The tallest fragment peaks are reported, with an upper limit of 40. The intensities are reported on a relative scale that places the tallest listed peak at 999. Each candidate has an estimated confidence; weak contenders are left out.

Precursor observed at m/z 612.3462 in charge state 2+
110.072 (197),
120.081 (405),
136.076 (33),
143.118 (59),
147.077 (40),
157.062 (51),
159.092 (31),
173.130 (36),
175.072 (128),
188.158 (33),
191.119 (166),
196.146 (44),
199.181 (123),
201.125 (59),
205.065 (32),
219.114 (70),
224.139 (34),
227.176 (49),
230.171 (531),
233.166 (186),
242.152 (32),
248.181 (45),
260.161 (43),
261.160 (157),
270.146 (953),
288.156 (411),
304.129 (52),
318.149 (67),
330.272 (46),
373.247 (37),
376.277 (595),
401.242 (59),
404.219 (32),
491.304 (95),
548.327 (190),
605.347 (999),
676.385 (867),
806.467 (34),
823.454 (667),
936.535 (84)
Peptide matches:
1) SSIIFAGGDK[+229.1629], 99%
Calculated monoisotopic mass: 1222.6760 Da; Precursor mass error: +1.5 ppm; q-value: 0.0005; Protein's organism: Mus musculus; Observed mass: 1222.678 Da
Ions assigned: y1 376.277, y2 491.304, y3 548.327, y4 605.347, y5 676.385, y6 823.454, y7 936.535, b2 175.072, b3 288.156, b4 401.242, b2-H2O 157.062, b3-H2O 270.146, a2 147.077, a3 260.161, a4 373.247, internal-SI-CO 173.130, internal-FA-CO 191.119, internal-II-CO 199.181, internal-SI 201.125, internal-FA 219.114, internal-II 227.176, internal-IF-CO 233.166, internal-IF 261.160, Imm-F 120.081, cleaved tag 230.171

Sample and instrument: Source species: Mus musculus. Sample conditions: material: brain myelin; mixed conditions: wild type and FA2H knockout at 6, 13 and 17 months. The proteins underwent trypsin digestion. What were the spectra measured on? LTQ Orbitrap Velos. Note that fragments of known charge are reported as if singly charged.